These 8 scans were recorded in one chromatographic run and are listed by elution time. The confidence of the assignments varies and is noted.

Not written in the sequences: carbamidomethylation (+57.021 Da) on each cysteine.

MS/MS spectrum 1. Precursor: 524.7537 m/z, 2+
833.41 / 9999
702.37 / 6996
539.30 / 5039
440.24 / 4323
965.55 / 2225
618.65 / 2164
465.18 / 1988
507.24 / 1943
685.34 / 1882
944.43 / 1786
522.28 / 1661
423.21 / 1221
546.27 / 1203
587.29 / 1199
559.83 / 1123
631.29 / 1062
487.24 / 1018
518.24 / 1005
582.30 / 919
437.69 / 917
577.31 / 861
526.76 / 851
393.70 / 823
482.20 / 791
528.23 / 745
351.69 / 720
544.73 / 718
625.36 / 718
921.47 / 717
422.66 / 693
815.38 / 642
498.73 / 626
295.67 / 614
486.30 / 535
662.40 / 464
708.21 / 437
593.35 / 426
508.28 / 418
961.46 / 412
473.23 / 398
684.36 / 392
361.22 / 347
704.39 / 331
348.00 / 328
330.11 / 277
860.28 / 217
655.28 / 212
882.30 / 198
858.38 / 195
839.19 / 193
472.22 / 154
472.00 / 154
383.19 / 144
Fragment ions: y3 (440.24), y4 (539.30), y5 (702.37), y5^2+ (351.69), y6 (833.41), y7 (961.46), b7^2+ (437.69), y3-NH3 (423.21), y4-NH3 (522.28), y5-NH3 (685.34), y7-NH3 (944.43), b3-NH3 (330.11)
ID: SQMYVQHR (0.99)
Modifications: none; Theoretical neutral mass: 1047.4920 Da; Precursor neutral mass: 1047.493 Da; Order taken from the database: Q6-H7

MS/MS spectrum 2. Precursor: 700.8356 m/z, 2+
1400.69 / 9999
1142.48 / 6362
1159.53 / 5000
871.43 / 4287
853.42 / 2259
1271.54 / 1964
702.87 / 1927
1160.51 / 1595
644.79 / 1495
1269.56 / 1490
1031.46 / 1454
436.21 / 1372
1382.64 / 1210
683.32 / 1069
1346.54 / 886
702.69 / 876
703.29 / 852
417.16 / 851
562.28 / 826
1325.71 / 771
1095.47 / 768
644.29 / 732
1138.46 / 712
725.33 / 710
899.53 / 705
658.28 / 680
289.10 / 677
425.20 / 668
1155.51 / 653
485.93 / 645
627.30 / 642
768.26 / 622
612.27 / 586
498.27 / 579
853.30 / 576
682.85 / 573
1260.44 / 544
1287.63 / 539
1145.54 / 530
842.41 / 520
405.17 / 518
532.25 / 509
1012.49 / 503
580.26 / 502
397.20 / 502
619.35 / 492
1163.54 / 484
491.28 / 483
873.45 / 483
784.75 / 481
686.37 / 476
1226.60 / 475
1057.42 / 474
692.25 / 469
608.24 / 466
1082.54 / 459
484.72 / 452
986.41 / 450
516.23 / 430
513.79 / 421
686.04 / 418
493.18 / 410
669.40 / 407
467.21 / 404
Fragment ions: -
ID: unknown
Precursor neutral mass: 1399.657 Da

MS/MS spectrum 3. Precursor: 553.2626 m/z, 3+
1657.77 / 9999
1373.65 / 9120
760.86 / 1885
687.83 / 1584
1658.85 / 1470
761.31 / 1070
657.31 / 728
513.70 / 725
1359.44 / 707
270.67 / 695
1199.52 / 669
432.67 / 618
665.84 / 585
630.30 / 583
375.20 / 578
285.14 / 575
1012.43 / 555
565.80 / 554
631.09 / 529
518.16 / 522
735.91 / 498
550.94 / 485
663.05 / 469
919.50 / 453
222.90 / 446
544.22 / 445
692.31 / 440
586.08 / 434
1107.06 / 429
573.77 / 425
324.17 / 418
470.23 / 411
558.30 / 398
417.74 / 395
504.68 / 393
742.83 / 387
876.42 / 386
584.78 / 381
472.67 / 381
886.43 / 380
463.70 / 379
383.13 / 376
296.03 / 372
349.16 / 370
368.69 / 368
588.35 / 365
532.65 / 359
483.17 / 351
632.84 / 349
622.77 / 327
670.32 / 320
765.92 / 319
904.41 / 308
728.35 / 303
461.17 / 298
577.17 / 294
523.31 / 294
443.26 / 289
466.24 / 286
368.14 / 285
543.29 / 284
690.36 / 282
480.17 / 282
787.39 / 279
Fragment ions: y3 (375.20), y7 (876.42), y11 (1373.65), y12^2+ (760.86), b9^2+ (584.78), parent (1657.77)
ID: HFPDRETWVDAER (0.70)
Precursor neutral mass: 1656.766 Da

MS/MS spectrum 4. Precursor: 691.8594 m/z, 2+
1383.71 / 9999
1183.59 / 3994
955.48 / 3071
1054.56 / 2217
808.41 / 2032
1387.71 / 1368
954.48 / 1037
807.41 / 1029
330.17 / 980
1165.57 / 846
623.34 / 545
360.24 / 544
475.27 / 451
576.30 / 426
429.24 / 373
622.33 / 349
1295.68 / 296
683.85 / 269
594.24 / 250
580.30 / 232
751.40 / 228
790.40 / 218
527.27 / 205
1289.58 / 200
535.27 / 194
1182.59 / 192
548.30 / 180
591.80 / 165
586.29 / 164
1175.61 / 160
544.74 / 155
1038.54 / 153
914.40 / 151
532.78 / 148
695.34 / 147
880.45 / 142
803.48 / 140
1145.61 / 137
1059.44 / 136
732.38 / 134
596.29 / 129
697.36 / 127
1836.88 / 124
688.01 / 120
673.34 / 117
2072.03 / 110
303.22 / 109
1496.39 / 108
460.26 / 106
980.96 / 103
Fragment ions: -
ID: unassigned
Precursor neutral mass: 1381.704 Da

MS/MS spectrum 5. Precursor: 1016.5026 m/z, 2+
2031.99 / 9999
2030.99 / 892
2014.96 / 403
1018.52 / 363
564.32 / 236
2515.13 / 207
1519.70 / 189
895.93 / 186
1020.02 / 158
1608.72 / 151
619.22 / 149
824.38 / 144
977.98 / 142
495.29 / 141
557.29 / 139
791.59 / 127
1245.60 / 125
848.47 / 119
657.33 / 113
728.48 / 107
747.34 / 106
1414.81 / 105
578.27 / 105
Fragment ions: y4 (564.32), y12 (1519.70), y15^2+ (895.93), b5-H2O (495.29), parent (2031.99)
ID: IQALSLCSDQQSHLEFR (0.60)
Precursor neutral mass: 2030.991 Da

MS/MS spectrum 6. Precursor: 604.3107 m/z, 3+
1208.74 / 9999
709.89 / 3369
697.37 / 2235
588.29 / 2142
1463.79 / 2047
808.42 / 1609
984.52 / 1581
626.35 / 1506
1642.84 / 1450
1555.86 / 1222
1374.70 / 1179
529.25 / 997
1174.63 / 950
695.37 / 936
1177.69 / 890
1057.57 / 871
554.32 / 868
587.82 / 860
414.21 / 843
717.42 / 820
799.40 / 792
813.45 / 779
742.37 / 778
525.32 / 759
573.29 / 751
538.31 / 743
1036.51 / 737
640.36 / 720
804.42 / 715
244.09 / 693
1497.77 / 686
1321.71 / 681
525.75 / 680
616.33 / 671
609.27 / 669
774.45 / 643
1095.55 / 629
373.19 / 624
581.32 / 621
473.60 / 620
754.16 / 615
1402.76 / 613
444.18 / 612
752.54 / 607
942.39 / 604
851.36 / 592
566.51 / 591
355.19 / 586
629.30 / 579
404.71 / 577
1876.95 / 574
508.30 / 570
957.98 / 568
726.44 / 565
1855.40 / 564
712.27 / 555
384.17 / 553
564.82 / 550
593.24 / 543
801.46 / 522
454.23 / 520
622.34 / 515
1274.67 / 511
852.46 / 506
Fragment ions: y5 (525.32), y6 (626.35), y10 (984.52), b2 (244.09), y8-H2O (808.42), y8-H2O^2+ (404.71)
ID: DQASQLLAGTEATLGHAK (0.60)
Precursor neutral mass: 1809.910 Da

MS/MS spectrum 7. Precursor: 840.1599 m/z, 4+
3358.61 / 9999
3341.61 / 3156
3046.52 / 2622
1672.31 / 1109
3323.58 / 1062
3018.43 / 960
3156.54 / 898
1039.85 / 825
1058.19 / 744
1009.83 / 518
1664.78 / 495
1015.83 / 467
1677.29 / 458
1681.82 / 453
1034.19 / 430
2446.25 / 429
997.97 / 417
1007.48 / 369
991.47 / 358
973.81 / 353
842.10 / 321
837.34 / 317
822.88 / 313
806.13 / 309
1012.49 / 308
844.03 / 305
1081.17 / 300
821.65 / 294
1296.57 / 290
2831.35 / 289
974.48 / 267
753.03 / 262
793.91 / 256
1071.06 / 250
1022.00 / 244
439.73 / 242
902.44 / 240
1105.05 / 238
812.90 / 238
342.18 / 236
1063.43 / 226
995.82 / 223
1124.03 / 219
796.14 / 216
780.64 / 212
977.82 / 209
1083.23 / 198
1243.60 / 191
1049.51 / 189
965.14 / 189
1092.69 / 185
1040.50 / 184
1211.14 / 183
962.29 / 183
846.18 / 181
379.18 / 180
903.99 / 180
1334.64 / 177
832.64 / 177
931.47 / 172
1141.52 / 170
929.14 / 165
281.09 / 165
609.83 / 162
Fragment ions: -
ID: unidentified
Precursor neutral mass: 3356.610 Da

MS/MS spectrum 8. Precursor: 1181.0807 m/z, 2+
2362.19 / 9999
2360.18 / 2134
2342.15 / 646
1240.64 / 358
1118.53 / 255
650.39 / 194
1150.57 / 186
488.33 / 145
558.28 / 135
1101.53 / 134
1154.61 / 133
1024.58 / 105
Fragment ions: -
ID: unknown
Precursor neutral mass: 2360.147 Da

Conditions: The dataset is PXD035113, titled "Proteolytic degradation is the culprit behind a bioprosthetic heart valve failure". Source species: Homo sapiens. Leaflet tissue homogenised in T-PER with protease inhibitors, acetone precipitation, urea, DTT/iodoacetamide, trypsin digestion, C18 ZipTip desalting; nanoUHPLC C18 (Bruker Fifteen column), timsTOF Pro DDA-PASEF, positive mode. enzyme=trypsin.